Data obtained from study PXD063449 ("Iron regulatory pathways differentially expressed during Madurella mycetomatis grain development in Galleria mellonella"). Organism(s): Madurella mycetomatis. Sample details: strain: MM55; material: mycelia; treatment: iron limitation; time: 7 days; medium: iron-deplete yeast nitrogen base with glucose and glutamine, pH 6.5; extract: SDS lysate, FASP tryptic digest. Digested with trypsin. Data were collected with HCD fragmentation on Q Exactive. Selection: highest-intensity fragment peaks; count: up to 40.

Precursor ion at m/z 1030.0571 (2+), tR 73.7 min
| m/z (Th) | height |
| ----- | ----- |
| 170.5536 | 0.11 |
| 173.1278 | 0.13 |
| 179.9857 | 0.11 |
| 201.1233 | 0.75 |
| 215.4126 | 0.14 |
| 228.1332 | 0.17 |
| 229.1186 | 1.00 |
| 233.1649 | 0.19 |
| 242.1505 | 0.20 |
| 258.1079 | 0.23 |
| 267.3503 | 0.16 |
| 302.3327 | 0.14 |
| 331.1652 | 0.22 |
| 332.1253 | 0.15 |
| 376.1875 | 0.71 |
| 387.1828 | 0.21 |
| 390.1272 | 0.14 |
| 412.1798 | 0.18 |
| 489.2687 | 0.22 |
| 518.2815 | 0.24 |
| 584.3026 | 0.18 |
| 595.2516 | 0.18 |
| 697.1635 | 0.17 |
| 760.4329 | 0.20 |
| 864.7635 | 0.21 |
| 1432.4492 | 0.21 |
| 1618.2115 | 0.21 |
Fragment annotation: 201.1233 -> a2, 228.1332 -> internal NL, 229.1186 -> b2, 242.1505 -> internal LQ, 258.1079 -> internal QE, 376.1875 -> b3, 387.1828 -> y3-H2O, 489.2687 -> b4, 518.2815 -> y4, 760.4329 -> y6
Top hit: DLFLQENLNLVNKLEEK, probability 90%
Elemental formula: C92H151N23O30 | Cleavages seen: 5 of 16 | Source protein: Protein arg-6, mitochondrial (MMYC01_207292, A0A175VYM0) | Order not fixed by the main ion series: D1-L2, Q5-V11, N12-K13, L14-K17